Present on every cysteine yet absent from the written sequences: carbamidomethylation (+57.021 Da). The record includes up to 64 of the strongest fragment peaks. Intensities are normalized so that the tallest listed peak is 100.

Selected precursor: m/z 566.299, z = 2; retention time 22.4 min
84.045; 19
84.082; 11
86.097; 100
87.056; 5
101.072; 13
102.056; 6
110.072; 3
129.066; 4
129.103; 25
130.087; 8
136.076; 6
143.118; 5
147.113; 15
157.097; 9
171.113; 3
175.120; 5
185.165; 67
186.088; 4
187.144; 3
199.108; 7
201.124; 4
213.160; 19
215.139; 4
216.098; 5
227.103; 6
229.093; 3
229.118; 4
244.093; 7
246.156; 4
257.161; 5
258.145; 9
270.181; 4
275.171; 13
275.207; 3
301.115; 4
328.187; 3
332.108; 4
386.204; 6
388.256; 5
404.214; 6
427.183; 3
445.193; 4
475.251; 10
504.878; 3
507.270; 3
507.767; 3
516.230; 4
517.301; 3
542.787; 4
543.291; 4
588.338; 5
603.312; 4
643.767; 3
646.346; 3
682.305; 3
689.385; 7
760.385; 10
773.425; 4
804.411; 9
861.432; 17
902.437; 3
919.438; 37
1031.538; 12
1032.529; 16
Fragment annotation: y1 (147.113), y2 (275.171), y3 (404.214), y4 (475.251), y5 (588.338), y6 (689.385), y7 (804.411), y8 (919.438), y9 (1032.529), b2 (213.160), b3 (328.187), y1-18 (129.103), y1-17 (130.087), y2-18 (257.161), y2-17 (258.145), y3-18 (386.204), a2 (185.165), internal-TL-28 (187.144), internal-LD-28 (201.124), internal-TL (215.139), internal-LD (229.118), internal-DDT (332.108), internal-LDDT (445.193), imm. E-18 (84.045), imm. K-17 (84.082), imm. L/I (86.097), imm. Q (101.072), imm. E (102.056)
Putative IDs: {"VLDDTLAEQK": "secure, 99%"}
PTMs: none
Formula: C48H82N12O19
Calculated mass: 1130.5819 Da
Explained intensity: 71%
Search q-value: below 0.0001
Protein: Glutathione S-transferase (GPY51_00535, A0A6L9JEL4)

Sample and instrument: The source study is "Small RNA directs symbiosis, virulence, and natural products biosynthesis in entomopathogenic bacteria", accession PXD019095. The sample analysed here came from Photorhabdus laumondii. The proteins had been digested by trypsin. Acquisition was done on Q Exactive.